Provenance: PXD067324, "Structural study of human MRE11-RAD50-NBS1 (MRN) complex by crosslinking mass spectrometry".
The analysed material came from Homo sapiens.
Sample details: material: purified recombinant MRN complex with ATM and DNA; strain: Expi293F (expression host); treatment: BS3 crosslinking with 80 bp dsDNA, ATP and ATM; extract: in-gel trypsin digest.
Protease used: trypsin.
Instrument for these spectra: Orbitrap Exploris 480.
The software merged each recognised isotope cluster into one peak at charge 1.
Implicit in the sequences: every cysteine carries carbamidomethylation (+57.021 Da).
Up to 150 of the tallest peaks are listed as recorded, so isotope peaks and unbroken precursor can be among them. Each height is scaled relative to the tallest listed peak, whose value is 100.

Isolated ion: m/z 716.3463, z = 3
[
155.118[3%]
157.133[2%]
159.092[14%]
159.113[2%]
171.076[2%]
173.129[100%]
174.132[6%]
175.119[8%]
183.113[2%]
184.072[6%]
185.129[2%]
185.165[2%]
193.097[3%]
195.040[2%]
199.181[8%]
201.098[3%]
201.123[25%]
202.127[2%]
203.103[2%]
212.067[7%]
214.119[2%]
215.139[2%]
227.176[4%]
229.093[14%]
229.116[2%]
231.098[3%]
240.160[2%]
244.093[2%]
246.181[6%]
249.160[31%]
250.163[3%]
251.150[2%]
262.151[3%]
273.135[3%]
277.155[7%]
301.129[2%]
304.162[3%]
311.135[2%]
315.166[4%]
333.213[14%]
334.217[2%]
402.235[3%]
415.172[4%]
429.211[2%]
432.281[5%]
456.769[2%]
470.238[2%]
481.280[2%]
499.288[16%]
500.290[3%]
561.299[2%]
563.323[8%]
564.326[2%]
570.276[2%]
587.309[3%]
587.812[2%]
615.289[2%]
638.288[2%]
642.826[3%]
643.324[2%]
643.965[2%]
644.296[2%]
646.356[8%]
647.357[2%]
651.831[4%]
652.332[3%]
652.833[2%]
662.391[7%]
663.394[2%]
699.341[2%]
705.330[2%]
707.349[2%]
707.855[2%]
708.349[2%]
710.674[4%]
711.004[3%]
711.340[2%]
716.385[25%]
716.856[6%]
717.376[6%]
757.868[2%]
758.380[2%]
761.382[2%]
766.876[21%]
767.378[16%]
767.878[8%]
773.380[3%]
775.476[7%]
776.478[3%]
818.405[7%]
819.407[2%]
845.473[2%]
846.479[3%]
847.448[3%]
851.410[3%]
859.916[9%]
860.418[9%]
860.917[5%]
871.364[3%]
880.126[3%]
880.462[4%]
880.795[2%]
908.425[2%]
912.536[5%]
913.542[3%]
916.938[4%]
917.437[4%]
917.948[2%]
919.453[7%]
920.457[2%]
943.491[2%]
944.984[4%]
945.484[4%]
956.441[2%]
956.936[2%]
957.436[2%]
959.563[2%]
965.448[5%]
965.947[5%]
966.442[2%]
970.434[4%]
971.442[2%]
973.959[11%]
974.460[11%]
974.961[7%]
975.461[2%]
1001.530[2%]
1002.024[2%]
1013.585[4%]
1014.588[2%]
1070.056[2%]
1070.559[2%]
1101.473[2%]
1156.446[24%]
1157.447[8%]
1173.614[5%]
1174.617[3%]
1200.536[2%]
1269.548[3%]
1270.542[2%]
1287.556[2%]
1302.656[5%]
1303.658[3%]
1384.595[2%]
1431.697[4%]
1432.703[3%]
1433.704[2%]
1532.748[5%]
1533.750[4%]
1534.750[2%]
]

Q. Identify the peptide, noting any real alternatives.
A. TVNNWTEECTHLVMVSVK [very strong]

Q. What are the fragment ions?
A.
246.18: y2+
333.21: y3+
432.28: y4+
563.32: y5+
662.39: y6+
775.48: y7+
912.54: y8+
456.77: y8++
1013.59: y9+
1173.61: y10+
587.31: y10++
1302.66: y11+
651.83: y11++
1431.70: y12+
1532.75: y13+
766.88: y13++
859.92: y14++
916.94: y15++
973.96: y16++
201.12: b2+
315.17: b3+
429.21: b4+
615.29: b5+
642.83: y11-H2O++
707.35: y12-H2O++
757.87: y13-H2O++
851.41: y14-NH3++
908.43: y15-NH3++
965.45: y16-NH3++
183.11: b2-H2O+
173.13: a2+
710.67: precursor-NH3+++
201.10: internal-NN-CO
203.10: internal-TE-CO
214.12: internal-VN
229.09: internal-NN
231.10: internal-TE
251.15: internal-HL
273.14: internal-NW-CO
301.13: internal-NW
415.17: internal-NNW
159.09: W immonium
174.13: a2+ M+1
202.13: b2+ M+1
334.22: y3+ M+1
564.33: y5+ M+1
587.81: y10++ M+1
643.32: y11-H2O++ M+1
652.33: y11++ M+1
652.83: y11++ M+2
663.39: y6+ M+1
707.86: y12-H2O++ M+1
711.00: precursor-NH3+++ M+1
711.34: precursor-NH3+++ M+2
767.38: y13++ M+1
767.88: y13++ M+2
776.48: y7+ M+1
860.42: y14++ M+1
860.92: y14++ M+2
913.54: y8+ M+1
917.44: y15++ M+1
965.95: y16-NH3++ M+1
966.44: y16-NH3++ M+2
974.46: y16++ M+1
974.96: y16++ M+2
975.46: y16++ M+3
1014.59: y9+ M+1
1174.62: y10+ M+1
1303.66: y11+ M+1
1432.70: y12+ M+1
1433.70: y12+ M+2
1533.75: y13+ M+1
1534.75: y13+ M+2

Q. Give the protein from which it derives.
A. Nibrin (NBN, O60934), residues 139 to 156.